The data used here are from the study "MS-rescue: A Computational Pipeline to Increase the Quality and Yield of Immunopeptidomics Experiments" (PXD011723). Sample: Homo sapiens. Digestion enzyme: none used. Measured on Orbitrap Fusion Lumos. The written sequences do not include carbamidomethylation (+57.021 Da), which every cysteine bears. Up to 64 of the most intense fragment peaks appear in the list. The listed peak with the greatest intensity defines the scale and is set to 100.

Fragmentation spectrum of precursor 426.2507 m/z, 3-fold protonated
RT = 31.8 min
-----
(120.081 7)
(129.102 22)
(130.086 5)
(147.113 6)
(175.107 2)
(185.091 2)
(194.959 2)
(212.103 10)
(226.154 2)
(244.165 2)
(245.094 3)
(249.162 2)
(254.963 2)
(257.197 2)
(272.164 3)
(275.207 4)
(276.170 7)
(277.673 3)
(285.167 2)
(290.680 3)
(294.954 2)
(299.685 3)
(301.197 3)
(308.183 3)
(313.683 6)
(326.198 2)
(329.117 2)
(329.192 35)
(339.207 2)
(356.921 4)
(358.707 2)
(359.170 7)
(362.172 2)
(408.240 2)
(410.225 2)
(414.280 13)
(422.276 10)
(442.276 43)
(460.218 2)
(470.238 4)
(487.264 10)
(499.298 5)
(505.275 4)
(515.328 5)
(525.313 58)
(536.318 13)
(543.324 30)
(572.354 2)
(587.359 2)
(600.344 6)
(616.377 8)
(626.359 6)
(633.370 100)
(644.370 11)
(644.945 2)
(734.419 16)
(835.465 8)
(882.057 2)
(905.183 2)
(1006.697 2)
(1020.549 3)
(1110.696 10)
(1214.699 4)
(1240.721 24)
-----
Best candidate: RTAITTPNFKK
Reliability: 99%
Close rivals: -
Chemical formula: C57H97N17O16
Calculated monoisotopic mass: 1275.7299 Da
Precursor error: +0.3 ppm
Matched intensity: 79%
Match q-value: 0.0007
Protein: Nucleolar and spindle-associated protein 1 (NUSAP1, Q9BXS6)
Protein's organism: Homo sapiens
Order taken from the database: R1-A3
Matched peaks: 633.370 y5, 525.313 b5-18, 442.276 b4, 329.192 b3, 543.324 b5, 129.102 y1-18, 734.419 y6, 414.280 a4, 536.318 y4, 644.370 b6, 422.276 y3, 212.103 int(PN), 487.264 int(PNFK), 835.465 y7, 616.377 a6, 359.170 int(PNF), 120.081 immonium F, 276.170 int(FK), 626.359 b6-18, 147.113 y1, 313.683 b6-18^2, 130.086 y1-17, 515.328 a5, 275.207 y2, 301.197 a3, 272.164 b5^2, 358.707 y6-18^2, 460.218 int(TPNF), 257.197 y2-18